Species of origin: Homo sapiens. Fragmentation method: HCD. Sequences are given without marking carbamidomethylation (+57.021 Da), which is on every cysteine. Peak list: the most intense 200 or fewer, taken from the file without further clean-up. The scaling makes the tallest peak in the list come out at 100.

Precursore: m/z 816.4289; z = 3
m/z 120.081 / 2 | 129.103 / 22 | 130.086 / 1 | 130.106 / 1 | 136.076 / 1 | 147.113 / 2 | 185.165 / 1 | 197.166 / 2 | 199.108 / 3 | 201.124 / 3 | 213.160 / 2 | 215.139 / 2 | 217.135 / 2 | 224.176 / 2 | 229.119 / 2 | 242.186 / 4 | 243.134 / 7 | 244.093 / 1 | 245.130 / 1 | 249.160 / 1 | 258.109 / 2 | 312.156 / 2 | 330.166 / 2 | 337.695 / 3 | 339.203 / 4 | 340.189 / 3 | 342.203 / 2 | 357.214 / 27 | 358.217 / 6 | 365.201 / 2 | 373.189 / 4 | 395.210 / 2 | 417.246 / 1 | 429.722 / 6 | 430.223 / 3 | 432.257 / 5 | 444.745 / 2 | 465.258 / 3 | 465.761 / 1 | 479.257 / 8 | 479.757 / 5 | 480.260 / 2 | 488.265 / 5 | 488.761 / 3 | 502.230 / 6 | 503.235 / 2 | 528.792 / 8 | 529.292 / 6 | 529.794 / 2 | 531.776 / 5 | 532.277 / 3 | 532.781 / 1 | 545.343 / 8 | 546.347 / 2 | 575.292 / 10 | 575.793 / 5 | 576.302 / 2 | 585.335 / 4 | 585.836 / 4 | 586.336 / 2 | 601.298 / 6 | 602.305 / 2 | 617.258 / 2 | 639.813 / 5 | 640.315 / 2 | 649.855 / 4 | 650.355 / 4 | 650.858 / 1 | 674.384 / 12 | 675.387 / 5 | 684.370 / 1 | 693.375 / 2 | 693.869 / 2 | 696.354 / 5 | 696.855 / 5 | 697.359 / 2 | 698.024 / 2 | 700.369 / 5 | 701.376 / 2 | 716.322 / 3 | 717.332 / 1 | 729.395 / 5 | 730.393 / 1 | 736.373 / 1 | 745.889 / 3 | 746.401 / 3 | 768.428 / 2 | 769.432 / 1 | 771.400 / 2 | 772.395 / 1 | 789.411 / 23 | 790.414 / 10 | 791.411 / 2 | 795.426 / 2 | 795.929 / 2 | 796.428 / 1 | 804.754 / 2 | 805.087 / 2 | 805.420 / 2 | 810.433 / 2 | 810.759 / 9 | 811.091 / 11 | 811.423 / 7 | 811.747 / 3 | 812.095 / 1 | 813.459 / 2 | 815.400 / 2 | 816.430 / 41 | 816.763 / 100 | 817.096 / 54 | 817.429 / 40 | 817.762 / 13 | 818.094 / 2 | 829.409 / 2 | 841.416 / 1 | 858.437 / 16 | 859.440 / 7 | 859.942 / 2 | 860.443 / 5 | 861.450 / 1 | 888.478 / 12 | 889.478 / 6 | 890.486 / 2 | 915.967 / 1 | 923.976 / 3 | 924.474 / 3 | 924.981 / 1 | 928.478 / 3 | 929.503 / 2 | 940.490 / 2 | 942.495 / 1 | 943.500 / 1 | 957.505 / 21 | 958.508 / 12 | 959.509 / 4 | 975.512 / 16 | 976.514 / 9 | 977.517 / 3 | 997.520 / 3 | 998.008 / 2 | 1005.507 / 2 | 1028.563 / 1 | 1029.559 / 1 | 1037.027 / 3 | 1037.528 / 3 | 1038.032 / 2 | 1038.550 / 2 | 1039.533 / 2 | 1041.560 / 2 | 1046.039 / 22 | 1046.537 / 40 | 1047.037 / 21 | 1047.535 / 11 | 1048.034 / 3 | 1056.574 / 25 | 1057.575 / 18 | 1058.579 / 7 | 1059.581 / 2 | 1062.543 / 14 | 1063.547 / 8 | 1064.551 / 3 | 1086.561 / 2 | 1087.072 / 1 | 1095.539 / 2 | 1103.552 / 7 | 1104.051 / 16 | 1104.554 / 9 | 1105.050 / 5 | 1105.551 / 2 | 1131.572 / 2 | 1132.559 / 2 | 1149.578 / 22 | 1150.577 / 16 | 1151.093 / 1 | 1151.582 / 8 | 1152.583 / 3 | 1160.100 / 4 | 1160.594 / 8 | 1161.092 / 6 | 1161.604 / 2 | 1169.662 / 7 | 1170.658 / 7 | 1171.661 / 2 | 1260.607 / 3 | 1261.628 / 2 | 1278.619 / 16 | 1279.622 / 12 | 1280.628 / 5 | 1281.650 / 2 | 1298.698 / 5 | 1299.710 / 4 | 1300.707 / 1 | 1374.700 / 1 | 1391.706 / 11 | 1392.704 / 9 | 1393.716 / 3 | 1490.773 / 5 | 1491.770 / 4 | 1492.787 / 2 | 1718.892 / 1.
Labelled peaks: 147.113 (y1+ +K), 432.257 (y3+ +RE), 545.343 (y4+ +L), 674.384 (y5+ +E), 337.695 (y5++), 789.411 (y6+ +D), 395.210 (y6++), 888.478 (y7+ +V), 444.745 (y7++), 975.512 (y8+ +S), 488.265 (y8++), 1062.543 (y9+ +S), 531.776 (y9++), 1149.578 (y10+ +S), 575.292 (y10++), 1278.619 (y11+ +E), 639.813 (y11++), 1391.706 (y12+ +L), 696.354 (y12++), 1490.773 (y13+ +V), 745.889 (y13++), 795.426 (y14++ +V), 1718.892 (y15+ +E), 923.976 (y16++ +Q), 1046.039 (y18++ +PF), 1103.552 (y19++ +D), 1160.100 (y20++ +L), 242.186 (b2+ +KL), 357.214 (b3+ +D), 729.395 (b6+ +PFQ), 365.201 (b6++), 858.437 (b7+ +E), 429.722 (b7++), 957.505 (b8+ +V), 479.257 (b8++), 1056.574 (b9+ +V), 528.792 (b9++), 1169.662 (b10+ +L), 585.335 (b10++), 1298.698 (b11+ +E), 649.855 (b11++), 693.375 (b12++ +S), 1086.561 (b19++), 1151.093 (b20++ +E), 129.103 (y1-H2O+), 130.086 (y1-NH3+), 771.400 (y6-H2O+), 1131.572 (y10-H2O+), 1132.559 (y10-NH3+), 1260.607 (y11-H2O+), 1037.027 (y18-H2O++), 224.176 (b2-H2O+), 339.203 (b3-H2O+), 340.189 (b3-NH3+), 841.416 (b7-NH3+), 684.370 (b12-H2O++), 810.433 (p-H2O+++), 810.759 (p-NH3+++), 816.430 (p+++), 185.165 (int. VL-CO), 201.124 (int. LD-CO), 213.160 (int. VL), 215.139 (int. LE-CO), 217.135 (int. PF-CO), 229.119 (int. LD), 243.134 (int. LE), 245.130 (int. PF), 258.109 (int. QE), 312.156 (int. LES-H2O), 330.166 (int. LES), 342.203 (int. VLE), 373.189 (int. PFQ), 502.230 (int. PFQE), 601.298 (int. PFQEV), 700.369 (int. PFQEVV), 120.081 (immonium F), 130.106 (y1-H2O+ isotope), 358.217 (b3+ isotope), 430.223 (b7++ isotope), 479.757 (b8++ isotope), 480.260 (b8++ 2nd isotope), 503.235 (int. PFQE isotope), 529.292 (b9++ isotope), 529.794 (b9++ 2nd isotope), 532.277 (y9++ isotope), 532.781 (y9++ 2nd isotope), 546.347 (y4+ isotope), 575.793 (y10++ isotope), 585.836 (b10++ isotope), 586.336 (b10++ 2nd isotope), 602.305 (int. PFQEV isotope), 640.315 (y11++ isotope), 650.355 (b11++ isotope), 650.858 (b11++ 2nd isotope), 675.387 (y5+ isotope), 696.855 (y12++ isotope), 697.359 (y12++ 2nd isotope), 701.376 (int. PFQEVV isotope), 730.393 (b6+ isotope), 790.414 (y6+ isotope), 791.411 (y6+ 2nd isotope), 795.929 (y14++ isotope), 796.428 (y14++ 2nd isotope), 811.091 (p-NH3+++ isotope), 811.423 (p-NH3+++ 2nd isotope), 816.763 (p+++ isotope), 817.096 (p+++ 2nd isotope), 817.429 (p+++ 3rd isotope), 859.440 (b7+ isotope), 860.443 (b7+ 2nd isotope), 861.450 (b7+ 3rd isotope), 889.478 (y7+ isotope), 890.486 (y7+ 2nd isotope), 924.474 (y16++ isotope), 924.981 (y16++ 2nd isotope), 958.508 (b8+ isotope), 959.509 (b8+ 2nd isotope), 976.514 (y8+ isotope), 977.517 (y8+ 2nd isotope), 1037.528 (y18-H2O++ isotope), 1038.032 (y18-H2O++ 2nd isotope), 1046.537 (y18++ isotope), 1047.037 (y18++ 2nd isotope), 1047.535 (y18++ 3rd isotope), 1057.575 (b9+ isotope), 1058.579 (b9+ 2nd isotope), 1059.581 (b9+ 3rd isotope), 1063.547 (y9+ isotope), 1064.551 (y9+ 2nd isotope), 1087.072 (b19++ isotope), 1104.051 (y19++ isotope), 1104.554 (y19++ 2nd isotope), 1105.050 (y19++ 3rd isotope), 1150.577 (y10+ isotope), 1151.582 (y10+ 2nd isotope), 1152.583 (y10+ 3rd isotope), 1160.594 (y20++ isotope), 1161.092 (y20++ 2nd isotope), 1170.658 (b10+ isotope), 1171.661 (b10+ 2nd isotope), 1279.622 (y11+ isotope), 1280.628 (y11+ 2nd isotope), 1299.710 (b11+ isotope), 1300.707 (b11+ 2nd isotope), 1392.704 (y12+ isotope), 1393.716 (y12+ 2nd isotope), 1491.770 (y13+ isotope)
Putative IDs:
#1 KLDPFQEVVLESSSVDELREK	0.99
Molecular formula: C107H175N27O38 | Protein's organism: Homo sapiens